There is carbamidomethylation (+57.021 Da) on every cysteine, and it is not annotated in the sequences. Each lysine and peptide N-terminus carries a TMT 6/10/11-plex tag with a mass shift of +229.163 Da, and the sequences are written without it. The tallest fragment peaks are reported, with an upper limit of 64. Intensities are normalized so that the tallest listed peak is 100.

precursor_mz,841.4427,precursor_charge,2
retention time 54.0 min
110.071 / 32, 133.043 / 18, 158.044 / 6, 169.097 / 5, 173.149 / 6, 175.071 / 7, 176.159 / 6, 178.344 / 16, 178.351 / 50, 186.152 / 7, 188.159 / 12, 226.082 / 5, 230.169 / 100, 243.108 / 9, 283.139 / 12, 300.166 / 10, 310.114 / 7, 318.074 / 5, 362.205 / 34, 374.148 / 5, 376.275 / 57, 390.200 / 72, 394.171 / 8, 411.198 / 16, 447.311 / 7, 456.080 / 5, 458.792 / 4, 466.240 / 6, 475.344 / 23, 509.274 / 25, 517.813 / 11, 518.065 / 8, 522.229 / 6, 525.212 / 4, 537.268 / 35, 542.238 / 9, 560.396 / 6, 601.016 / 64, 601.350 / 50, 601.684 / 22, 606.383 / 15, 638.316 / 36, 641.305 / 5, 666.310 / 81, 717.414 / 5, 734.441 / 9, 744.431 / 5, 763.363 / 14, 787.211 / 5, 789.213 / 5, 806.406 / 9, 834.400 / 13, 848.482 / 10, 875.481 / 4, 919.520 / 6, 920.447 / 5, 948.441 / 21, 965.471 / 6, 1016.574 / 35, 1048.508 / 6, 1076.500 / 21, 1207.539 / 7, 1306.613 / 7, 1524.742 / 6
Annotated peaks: 376.275: y1 | 475.344: y2 | 606.383: y3 | 734.441: y4 | 848.482: y5 | 919.520: y6 | 1016.574: y7 | 390.200: b1 | 537.268: b2 | 666.310: b3 | 763.363: b4 | 834.400: b5 | 948.441: b6 | 1076.500: b7 | 1207.539: b8 | 1306.613: b9 | 717.414: y4-NH3 | 362.205: a1 | 509.274: a2 | 638.316: a3 | 806.406: a5 | 920.447: a6 | 1048.508: a7 | 169.097: int PA | 243.108: int NQ | 283.139: int PAN | 374.148: int NQM | 411.198: int PANQ | 542.238: int PANQM | 641.305: int PANQMV | 133.043: imm(C(cam)) | 230.169: whole tag
Rank 1: CFEPANQMVK - 0.99
Chemical formula: C68[13C]8H122N16[15N]2O20S2
Monoisotopic mass: 1680.8733 Da
Error: -1.5 ppm
Explained intensity: 64%
Precursor neutral mass: 1680.871 Da
Peptide ends: one end was not made by the enzyme

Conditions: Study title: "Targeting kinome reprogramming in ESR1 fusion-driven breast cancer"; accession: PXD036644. Species listed for the study: Homo sapiens and Mus musculus. Conditions of this sample: material: patient-derived xenograft tumor; clinical group: ER-positive breast cancer; fraction: 04. Cleaved with trypsin. Mass spectrometer: LTQ Orbitrap. Fragmentation method: HCD.